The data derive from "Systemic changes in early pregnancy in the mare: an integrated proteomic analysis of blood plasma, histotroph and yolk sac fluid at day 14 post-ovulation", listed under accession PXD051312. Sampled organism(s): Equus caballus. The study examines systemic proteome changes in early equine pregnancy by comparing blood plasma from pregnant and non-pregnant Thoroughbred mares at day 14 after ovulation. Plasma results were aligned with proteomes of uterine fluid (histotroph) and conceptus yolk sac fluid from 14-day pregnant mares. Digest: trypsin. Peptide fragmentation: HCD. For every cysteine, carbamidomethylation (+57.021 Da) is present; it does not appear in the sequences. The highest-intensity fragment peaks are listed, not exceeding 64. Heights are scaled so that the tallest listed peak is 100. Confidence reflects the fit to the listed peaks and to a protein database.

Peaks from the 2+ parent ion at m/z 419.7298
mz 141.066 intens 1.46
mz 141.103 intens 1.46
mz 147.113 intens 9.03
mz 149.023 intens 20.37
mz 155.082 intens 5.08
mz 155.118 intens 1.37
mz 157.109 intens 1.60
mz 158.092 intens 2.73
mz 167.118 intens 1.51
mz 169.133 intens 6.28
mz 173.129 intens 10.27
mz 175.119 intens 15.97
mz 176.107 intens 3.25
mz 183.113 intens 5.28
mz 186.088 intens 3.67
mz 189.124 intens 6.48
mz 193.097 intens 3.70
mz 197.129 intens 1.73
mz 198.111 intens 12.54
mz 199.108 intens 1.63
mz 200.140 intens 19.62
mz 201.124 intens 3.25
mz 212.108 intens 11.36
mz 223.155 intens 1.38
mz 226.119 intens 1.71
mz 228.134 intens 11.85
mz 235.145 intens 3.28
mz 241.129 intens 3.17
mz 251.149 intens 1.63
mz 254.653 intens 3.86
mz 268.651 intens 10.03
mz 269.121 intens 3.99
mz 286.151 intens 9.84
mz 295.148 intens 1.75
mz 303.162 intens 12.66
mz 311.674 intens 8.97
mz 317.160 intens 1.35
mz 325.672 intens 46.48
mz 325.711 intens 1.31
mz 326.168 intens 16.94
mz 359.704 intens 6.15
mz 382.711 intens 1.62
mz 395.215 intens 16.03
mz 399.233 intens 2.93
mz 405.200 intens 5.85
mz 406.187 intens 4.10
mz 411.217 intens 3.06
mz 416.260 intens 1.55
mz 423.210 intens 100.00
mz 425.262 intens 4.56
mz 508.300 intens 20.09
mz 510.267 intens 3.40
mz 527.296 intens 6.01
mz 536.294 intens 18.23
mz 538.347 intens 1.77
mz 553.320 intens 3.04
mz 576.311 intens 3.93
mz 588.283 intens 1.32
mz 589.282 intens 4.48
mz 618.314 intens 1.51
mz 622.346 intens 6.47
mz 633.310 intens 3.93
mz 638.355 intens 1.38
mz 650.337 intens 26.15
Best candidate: REHINLG
Reliability: 80%
Next best: nothing close
Neutral mass: 837.445 Da
Fragment assignments:
m/z 189.12: y2
m/z 286.15: b2
m/z 423.21: b3
m/z 536.29: b4
m/z 268.65: b4^2+
m/z 650.34: b5
m/z 325.67: b5^2+
m/z 269.12: b2-NH3
m/z 405.20: b3-H2O
m/z 406.19: b3-NH3
m/z 633.31: b5-NH3
m/z 317.16: b5-NH3^2+
m/z 395.22: a3
m/z 508.30: a4
m/z 622.35: a5
m/z 411.22: precursor-NH3^2+
m/z 200.14: internal IN-CO
m/z 223.16: internal HI-CO
m/z 228.13: internal IN
m/z 251.15: internal HI